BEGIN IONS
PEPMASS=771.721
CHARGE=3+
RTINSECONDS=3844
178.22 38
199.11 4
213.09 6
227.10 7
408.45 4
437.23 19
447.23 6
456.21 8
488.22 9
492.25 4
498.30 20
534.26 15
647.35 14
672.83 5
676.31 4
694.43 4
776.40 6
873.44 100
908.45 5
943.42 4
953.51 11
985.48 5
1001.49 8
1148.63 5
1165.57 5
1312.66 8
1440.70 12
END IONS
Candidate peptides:
* VGVK(gg)PVGSDPDFQPELSGAGSR (0.90)
Formula: C99H157N29O35
Share of listed intensity explained: 81%
Bond coverage: 10 of 21
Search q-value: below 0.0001
Protein: Thioredoxin-like protein 1 (TXNL1, O43396)
Observed mass: 2312.141 Da
Explained peaks:
internal PE-CO: 199.11
internal DP: 213.09
internal PE: 227.10
y9^2+: 437.23
y5: 447.23
internal PVGSD: 456.21
internal PDFQ: 488.22
y10-H2O^2+: 492.25
b4: 498.30
y6: 534.26
y7: 647.35
b6: 694.43
y8: 776.40
y9: 873.44
y18^2+: 908.45
b9: 953.51
y10: 1001.49
b11: 1165.57
b12: 1312.66
b13: 1440.70

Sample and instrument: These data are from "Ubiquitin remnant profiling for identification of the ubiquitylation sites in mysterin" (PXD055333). The sample comes from Homo sapiens. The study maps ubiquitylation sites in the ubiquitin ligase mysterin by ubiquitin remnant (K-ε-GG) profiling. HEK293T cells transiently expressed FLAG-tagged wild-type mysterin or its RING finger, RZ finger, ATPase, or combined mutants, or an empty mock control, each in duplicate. Conditions of this sample: strain: HEK293T; material: cells; genotype: mysterin wild type overexpression; extract: K-ε-GG ubiquitin remnant peptide enrichment. For digestion, trypsin was used. MS/MS on Orbitrap Fusion Lumos, fragmentation by HCD.